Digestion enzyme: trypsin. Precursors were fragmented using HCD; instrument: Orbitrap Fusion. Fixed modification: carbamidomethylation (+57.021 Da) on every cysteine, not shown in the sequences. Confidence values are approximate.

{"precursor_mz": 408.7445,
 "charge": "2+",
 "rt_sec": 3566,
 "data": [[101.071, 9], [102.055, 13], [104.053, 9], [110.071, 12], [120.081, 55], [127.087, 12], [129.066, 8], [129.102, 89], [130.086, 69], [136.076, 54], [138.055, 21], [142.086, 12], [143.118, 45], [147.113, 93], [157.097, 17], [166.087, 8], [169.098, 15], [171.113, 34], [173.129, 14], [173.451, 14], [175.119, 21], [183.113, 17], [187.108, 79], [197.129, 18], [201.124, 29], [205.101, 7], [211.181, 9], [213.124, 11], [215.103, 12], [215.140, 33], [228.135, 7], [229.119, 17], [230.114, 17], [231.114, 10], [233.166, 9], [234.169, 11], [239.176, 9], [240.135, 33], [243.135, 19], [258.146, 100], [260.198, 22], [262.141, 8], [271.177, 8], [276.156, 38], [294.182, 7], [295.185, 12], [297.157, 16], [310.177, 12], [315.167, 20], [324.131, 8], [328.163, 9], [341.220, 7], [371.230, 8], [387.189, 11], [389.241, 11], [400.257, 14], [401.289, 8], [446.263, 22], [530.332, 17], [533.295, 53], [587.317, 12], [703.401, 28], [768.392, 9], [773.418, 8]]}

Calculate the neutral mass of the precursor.
With 1.00728 as the proton mass, (m/z − 1.00728) × 2 = 815.474 Da.

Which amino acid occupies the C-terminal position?
K, that is, lysine.

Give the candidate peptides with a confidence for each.
LGISGLEK - very high

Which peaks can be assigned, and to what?
147.113 is y1 | 276.156 is y2 | 389.241 is y3 | 446.263 is y4 | 533.295 is y5 | 703.401 is y7 | 171.113 is b2 | 371.230 is b4 | 129.102 is y1-H2O | 130.086 is y1-NH3 | 258.146 is y2-H2O | 143.118 is a2 | 315.167 is internal GISG | 387.189 is internal SGLE | 102.055 is imm(E)

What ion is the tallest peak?
m/z 258.146 is labelled y2-H2O, which refers to the last 2 residues (EK), charge 1+ after loss of water.

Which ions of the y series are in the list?
y1, y2, y3, y4, y5 and y7.